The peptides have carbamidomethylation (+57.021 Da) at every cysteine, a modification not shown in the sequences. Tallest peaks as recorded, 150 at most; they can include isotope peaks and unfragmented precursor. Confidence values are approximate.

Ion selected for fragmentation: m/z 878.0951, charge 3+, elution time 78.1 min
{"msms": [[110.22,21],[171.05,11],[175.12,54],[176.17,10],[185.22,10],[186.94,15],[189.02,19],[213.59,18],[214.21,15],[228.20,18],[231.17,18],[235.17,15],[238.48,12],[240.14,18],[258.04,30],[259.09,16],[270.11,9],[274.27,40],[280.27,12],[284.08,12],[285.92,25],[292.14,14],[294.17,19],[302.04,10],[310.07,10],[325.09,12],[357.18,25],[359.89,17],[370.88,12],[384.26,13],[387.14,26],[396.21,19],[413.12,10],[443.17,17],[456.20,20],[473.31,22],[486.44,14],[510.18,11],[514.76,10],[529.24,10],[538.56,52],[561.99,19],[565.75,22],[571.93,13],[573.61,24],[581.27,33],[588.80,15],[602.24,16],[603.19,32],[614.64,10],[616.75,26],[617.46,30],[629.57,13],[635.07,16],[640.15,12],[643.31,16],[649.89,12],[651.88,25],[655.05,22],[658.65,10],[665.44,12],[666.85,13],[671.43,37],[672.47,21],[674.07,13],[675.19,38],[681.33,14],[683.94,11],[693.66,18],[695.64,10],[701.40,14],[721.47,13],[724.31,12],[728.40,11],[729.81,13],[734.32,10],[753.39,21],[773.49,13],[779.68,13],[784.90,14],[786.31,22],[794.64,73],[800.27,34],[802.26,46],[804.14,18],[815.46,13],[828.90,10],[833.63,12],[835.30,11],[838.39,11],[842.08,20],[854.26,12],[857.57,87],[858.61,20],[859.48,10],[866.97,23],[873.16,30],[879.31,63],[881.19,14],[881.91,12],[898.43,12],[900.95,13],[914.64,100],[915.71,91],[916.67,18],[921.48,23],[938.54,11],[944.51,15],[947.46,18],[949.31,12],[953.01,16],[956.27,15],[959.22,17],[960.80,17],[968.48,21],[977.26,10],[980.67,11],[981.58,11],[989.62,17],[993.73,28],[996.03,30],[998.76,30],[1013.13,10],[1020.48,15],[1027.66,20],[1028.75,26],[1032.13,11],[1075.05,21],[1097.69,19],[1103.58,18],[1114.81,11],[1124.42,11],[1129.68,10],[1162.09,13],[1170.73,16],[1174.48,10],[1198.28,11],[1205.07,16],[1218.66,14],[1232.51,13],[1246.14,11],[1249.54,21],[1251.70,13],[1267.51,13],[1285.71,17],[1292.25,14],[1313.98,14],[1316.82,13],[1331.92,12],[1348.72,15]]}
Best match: HTAN(+0.98)GFGFGETEVQELGGEGQVLVR
Confidence: 0.80
Measured neutral mass: 2631.263 Da
Fragment matches: y1 175.12, y2 274.27, y3 387.14, y4 486.44, y6 671.43, y7 800.27, y8 857.57, y9 914.64, y10 1027.66, y22++ 1162.09, b3 310.07, b12 1249.54, b13 1348.72, b13++ 675.19, b15-H2O++ 794.64, y6 13C 672.47, y8 13C 858.61

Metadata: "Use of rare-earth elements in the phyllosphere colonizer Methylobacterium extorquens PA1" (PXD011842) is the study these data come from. Taxonomy: Methylorubrum extorquens PA1. Recorded for this sample: strain: PA1; material: bacterial cells. Peptides were produced with trypsin as the protease. Spectra were recorded on Orbitrap Fusion using HCD fragmentation. Fragment masses are of low resolution, good to about 0.5 m/z.